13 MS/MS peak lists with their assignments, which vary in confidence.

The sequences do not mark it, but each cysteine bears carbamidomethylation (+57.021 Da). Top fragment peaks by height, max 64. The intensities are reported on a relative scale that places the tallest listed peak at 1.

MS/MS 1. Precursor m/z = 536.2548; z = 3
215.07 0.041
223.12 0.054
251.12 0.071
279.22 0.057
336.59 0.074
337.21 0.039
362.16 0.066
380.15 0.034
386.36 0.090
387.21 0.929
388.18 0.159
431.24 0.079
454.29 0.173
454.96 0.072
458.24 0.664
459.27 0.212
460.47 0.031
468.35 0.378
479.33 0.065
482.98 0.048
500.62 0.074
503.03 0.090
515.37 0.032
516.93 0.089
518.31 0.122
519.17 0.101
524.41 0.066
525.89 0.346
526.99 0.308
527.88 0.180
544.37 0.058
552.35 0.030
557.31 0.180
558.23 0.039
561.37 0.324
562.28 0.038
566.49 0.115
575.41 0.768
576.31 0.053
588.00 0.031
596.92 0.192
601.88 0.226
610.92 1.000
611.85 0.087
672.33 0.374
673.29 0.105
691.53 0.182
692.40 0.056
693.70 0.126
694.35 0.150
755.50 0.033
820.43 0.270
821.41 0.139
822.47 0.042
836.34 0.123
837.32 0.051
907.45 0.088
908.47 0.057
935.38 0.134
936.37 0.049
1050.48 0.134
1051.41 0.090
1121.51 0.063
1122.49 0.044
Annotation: y(3) at 387.21; y(4) at 458.24; y(5) at 557.31; y(5)(2+) at 279.22; y(6) at 672.33; y(7)(2+) at 386.36; y(12)(2+) at 693.70; b(6)(2+) at 362.16; b(7) at 836.34; b(8) at 935.38; b(8)(2+) at 468.35; b(9) at 1050.48; b(9)(2+) at 525.89; b(10)(2+) at 575.41; b(11)(2+) at 610.92; b(9)-H2O(2+) at 516.93; b(10)-H2O(2+) at 566.49; b(11)-H2O(2+) at 601.88; y(3) M+1 at 388.18; y(4) M+1 at 459.27; y(5) M+1 at 558.23; y(6) M+1 at 673.29; b(7) M+1 at 837.32; b(8) M+1 at 936.37; b(9) M+1 at 1051.41
Leading candidate: GYSYHDIVDVAPDR, 0.99
Modified residues: none
Bonds covered: 7 of 13
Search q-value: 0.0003

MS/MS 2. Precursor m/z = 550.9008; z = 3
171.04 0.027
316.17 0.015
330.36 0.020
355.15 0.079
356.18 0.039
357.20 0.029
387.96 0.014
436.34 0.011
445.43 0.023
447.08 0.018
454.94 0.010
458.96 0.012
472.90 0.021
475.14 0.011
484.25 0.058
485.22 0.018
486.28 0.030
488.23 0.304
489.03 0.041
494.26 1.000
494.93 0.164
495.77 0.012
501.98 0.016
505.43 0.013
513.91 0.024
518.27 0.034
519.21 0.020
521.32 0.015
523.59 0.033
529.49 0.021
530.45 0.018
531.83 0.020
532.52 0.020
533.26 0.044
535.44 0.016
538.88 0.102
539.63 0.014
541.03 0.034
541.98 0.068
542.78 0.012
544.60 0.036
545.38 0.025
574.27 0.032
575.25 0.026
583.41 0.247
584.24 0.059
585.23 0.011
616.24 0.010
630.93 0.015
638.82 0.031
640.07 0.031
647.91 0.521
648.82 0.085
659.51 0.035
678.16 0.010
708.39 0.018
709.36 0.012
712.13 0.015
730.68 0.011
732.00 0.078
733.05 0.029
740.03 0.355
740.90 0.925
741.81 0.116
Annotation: y(5) at 659.51; y(7)(2+) at 445.43; y(9)(2+) at 583.41; y(10)(2+) at 647.91; y(11)(2+) at 740.90; y(11)(3+) at 494.26; b(2) at 171.04; b(4) at 486.28
Leading candidate: GLWEEM[Oxidation]DDTHM[Oxidation]VR, 0.99
Modified residues: oxidation on M6 and oxidation on M11
Bonds covered: 5 of 12
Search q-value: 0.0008

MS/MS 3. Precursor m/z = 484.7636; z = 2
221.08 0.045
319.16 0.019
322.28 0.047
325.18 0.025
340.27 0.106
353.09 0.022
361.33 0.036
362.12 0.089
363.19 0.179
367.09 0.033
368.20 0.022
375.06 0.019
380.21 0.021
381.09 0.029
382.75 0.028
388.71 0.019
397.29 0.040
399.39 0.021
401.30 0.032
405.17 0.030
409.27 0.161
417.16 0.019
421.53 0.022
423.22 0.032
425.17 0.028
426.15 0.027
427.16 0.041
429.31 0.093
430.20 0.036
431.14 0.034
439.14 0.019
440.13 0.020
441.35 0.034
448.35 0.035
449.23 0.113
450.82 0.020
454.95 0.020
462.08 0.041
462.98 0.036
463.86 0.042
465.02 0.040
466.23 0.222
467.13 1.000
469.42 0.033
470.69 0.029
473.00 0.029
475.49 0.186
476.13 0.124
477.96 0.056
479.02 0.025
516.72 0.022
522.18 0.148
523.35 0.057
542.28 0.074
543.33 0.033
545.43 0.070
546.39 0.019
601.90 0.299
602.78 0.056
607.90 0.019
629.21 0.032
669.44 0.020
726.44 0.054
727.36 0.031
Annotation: y(2) at 322.28; y(3) at 409.27; y(4) at 522.18; y(6) at 726.44; b(4)-H2O at 429.31; b(5)-H2O at 542.28; precursor-H2O(2+) at 476.13; b(4)-H2O M+1 at 430.20; y(4) M+1 at 523.35; b(5)-H2O M+1 at 543.33; y(6) M+1 at 727.36
Leading candidate: ELGFLSFR, 0.90
Modified residues: none
Bonds covered: 4 of 7
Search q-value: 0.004

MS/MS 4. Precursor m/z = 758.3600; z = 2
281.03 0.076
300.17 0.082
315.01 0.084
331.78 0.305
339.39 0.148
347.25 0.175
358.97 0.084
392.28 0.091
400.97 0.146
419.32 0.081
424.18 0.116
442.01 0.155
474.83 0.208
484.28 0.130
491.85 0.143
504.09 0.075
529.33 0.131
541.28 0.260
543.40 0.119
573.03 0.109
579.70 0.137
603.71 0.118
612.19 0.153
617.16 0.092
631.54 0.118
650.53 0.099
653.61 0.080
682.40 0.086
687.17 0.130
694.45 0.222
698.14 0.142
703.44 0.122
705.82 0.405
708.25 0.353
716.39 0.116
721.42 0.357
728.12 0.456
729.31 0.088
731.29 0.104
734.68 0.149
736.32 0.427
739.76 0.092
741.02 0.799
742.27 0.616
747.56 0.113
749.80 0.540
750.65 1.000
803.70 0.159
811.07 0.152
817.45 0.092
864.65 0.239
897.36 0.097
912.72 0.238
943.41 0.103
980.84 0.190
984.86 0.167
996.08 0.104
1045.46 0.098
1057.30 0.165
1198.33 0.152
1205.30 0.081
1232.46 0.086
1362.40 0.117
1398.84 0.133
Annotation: none made
Leading candidate: unidentified

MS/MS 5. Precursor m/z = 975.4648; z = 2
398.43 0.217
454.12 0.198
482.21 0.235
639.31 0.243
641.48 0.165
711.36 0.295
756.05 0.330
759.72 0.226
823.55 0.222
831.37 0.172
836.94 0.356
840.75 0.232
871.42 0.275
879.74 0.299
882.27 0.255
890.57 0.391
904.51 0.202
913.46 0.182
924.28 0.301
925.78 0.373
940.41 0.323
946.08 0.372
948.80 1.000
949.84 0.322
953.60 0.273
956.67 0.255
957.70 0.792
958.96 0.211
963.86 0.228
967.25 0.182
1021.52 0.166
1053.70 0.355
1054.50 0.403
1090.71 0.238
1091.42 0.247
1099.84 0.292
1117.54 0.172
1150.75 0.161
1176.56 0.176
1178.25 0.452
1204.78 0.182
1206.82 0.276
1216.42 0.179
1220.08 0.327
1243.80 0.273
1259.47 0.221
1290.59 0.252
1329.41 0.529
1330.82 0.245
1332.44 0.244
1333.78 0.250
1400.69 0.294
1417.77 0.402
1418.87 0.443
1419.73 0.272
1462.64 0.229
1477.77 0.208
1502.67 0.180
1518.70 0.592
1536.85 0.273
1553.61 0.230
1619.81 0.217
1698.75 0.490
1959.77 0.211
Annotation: y(5) at 639.31; y(7) at 823.55; y(9) at 1053.70; y(11) at 1330.82; y(12) at 1417.77; y(13) at 1518.70; y(14) at 1619.81; b(14) at 1553.61; y(12)-NH3 at 1400.69; b(14)-NH3 at 1536.85; b(15)-H2O at 1698.75; y(12) M+1 at 1418.87
Leading candidate: CGLTTSNYTELAELYSK, 0.95
Modified residues: only the fixed ones
Bonds covered: 8 of 16
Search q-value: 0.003

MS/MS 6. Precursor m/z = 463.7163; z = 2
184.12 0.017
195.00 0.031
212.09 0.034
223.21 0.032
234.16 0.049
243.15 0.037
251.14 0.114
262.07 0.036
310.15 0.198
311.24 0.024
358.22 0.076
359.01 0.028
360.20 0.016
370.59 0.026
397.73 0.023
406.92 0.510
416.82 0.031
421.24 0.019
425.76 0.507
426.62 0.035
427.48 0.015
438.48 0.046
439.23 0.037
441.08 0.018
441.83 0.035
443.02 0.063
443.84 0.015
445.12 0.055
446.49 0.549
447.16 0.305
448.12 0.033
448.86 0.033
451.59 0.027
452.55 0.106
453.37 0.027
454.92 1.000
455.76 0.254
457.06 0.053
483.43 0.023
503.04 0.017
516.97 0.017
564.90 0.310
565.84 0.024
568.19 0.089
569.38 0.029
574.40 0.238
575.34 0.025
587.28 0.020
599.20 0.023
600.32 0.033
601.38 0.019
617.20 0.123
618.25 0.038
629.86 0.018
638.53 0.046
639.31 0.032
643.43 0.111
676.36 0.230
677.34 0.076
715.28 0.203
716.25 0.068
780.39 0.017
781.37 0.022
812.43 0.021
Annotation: y(2) at 310.15; y(4) at 568.19; y(5) at 715.28; y(6) at 812.43; y(6)(2+) at 406.92; b(2) at 212.09; b(5) at 617.20; b(2)-NH3 at 195.00; b(5)-H2O at 599.20; b(5)-NH3 at 600.32; precursor-H2O(2+) at 454.92; y(4) M+1 at 569.38; b(5) M+1 at 618.25; y(5) M+1 at 716.25
Leading candidate: NPFEEYK, 0.95
Modified residues: none
Bonds covered: 4 of 6
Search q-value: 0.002

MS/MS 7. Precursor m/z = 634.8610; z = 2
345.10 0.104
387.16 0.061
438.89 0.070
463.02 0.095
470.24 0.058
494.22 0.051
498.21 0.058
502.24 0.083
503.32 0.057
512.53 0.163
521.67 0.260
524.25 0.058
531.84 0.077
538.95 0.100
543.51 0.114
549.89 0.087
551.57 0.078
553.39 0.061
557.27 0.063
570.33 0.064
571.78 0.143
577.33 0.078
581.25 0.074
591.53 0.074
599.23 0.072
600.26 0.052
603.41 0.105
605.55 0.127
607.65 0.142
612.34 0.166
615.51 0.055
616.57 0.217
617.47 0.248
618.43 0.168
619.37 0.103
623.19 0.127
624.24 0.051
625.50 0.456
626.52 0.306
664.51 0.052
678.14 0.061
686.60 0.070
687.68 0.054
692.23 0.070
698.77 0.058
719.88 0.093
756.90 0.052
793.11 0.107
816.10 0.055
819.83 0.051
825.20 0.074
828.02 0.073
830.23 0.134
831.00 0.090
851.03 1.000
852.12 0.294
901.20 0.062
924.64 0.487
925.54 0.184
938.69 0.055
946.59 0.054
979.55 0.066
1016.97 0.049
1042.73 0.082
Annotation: none made
Leading candidate: no peptide assigned

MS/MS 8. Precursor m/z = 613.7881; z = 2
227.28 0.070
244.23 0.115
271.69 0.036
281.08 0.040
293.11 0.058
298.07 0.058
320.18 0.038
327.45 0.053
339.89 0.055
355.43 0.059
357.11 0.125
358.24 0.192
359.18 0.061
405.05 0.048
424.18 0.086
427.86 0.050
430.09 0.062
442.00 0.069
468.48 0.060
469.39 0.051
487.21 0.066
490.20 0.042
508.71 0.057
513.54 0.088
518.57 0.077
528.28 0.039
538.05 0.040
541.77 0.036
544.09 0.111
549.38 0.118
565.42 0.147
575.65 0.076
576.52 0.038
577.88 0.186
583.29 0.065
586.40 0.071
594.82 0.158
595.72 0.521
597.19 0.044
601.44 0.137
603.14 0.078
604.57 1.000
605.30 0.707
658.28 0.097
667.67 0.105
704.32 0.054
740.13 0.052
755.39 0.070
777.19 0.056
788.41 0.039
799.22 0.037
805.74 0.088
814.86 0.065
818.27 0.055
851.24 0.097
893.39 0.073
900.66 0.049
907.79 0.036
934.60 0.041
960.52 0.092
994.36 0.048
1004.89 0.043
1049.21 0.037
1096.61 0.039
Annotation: none made
Leading candidate: unknown

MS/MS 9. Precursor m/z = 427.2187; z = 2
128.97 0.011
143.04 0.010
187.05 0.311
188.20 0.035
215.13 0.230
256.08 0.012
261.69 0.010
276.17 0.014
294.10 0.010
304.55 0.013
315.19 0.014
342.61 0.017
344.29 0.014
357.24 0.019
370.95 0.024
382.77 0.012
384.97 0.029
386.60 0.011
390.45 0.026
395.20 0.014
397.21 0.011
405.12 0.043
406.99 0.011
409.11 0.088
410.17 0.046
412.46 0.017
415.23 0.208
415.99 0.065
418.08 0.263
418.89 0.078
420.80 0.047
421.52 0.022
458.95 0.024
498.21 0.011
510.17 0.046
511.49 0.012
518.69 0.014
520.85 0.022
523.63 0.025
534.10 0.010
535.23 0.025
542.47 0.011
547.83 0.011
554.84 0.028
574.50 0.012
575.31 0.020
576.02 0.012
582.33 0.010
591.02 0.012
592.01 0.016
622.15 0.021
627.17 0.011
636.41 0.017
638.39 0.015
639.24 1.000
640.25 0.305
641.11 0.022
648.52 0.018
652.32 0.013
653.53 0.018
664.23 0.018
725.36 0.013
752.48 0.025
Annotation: y(4) at 510.17; y(5) at 639.24; b(2) at 215.13; y(5)-NH3 at 622.15; a(2) at 187.05; precursor-H2O(2+) at 418.08; y(5) M+1 at 640.25
Leading candidate: TIEDTFK, 0.75

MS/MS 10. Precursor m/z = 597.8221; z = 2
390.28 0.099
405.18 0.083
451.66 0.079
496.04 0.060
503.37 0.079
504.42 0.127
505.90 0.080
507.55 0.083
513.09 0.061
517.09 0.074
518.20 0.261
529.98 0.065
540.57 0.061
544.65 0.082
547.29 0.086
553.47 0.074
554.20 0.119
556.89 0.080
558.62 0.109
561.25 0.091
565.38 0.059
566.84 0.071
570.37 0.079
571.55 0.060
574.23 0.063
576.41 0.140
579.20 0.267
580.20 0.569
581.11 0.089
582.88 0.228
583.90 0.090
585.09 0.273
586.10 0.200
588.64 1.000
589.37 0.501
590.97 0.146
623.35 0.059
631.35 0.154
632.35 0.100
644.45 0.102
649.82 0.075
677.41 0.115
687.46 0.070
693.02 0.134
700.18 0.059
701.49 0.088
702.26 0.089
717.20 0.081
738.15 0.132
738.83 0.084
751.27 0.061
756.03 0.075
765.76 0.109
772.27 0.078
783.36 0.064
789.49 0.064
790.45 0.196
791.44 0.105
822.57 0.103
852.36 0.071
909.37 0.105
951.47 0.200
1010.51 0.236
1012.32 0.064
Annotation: y(4) at 405.18; y(5) at 518.20; y(6) at 631.35; y(8) at 909.37; y(9) at 1010.51; y(9)(2+) at 505.90; b(6) at 677.41; b(7) at 790.45; b(7)-H2O at 772.27; precursor-H2O(2+) at 588.64; b(7) M+1 at 791.44
Leading candidate: ALTDYIISNGK, 0.80

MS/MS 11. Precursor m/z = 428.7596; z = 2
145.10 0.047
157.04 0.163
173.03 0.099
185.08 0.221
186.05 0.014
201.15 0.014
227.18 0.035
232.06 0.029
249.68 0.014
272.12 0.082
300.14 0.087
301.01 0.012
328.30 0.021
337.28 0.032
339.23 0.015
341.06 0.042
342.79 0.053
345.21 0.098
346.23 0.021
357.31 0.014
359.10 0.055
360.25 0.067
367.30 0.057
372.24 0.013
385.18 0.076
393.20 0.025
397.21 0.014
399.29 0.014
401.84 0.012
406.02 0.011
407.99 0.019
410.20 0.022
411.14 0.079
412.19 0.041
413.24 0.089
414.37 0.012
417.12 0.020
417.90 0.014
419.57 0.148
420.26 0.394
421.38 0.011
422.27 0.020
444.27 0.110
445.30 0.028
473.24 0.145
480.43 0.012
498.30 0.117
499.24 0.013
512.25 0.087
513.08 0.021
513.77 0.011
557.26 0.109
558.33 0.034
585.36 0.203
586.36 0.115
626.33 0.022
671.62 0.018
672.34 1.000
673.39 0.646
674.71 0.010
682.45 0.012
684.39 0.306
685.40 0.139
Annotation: y(3) at 345.21; y(4) at 444.27; y(5) at 557.26; y(6) at 672.34; y(7)(2+) at 393.20; b(2) at 185.08; b(3) at 300.14; b(4) at 413.24; b(5) at 512.25; a(2) at 157.04; a(3) at 272.12; a(4) at 385.18; precursor-H2O(2+) at 419.57; b(4) M+1 at 414.37; y(4) M+1 at 445.30; b(5) M+1 at 513.08; y(5) M+1 at 558.33
Leading candidate: ALDIVPTK, 0.65

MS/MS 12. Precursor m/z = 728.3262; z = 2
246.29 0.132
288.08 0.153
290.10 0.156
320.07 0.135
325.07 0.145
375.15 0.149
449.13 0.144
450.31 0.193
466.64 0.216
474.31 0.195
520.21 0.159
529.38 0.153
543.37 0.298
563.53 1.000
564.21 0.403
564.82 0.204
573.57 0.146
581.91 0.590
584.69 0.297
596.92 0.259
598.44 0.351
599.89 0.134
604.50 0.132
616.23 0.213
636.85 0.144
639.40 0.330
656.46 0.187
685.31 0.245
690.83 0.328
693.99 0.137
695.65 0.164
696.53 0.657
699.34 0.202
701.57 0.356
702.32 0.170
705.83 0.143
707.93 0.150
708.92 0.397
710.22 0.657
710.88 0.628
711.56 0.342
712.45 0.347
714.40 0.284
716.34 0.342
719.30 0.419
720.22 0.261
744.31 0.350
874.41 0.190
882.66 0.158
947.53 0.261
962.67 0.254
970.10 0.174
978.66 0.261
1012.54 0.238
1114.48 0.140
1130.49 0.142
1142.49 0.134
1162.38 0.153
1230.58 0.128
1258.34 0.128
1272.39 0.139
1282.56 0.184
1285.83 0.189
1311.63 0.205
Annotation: none made
Leading candidate: none found

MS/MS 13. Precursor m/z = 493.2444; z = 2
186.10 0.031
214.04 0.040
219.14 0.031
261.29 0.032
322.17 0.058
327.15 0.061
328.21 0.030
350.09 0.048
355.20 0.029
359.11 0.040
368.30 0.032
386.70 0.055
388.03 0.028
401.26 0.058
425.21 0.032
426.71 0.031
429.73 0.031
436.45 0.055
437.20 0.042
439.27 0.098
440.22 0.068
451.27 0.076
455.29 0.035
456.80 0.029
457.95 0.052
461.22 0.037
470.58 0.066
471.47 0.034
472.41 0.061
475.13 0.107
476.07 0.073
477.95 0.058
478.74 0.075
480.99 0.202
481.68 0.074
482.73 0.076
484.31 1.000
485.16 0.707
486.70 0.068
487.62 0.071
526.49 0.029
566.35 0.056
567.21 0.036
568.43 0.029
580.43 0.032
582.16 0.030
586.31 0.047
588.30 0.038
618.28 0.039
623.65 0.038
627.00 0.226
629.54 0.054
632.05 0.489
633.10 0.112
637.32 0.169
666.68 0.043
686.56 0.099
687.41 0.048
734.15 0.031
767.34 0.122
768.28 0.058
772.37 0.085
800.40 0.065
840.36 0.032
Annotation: none made
Leading candidate: no reliable match

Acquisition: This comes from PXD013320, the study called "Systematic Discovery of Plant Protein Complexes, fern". Biological source: Ceratopteris richardii. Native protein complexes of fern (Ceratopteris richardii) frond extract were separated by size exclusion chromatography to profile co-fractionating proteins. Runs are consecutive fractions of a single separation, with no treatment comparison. Peptides were generated by digestion with trypsin. Analysis was carried out on Orbitrap Fusion. Fragment tolerance: 0.5 m/z.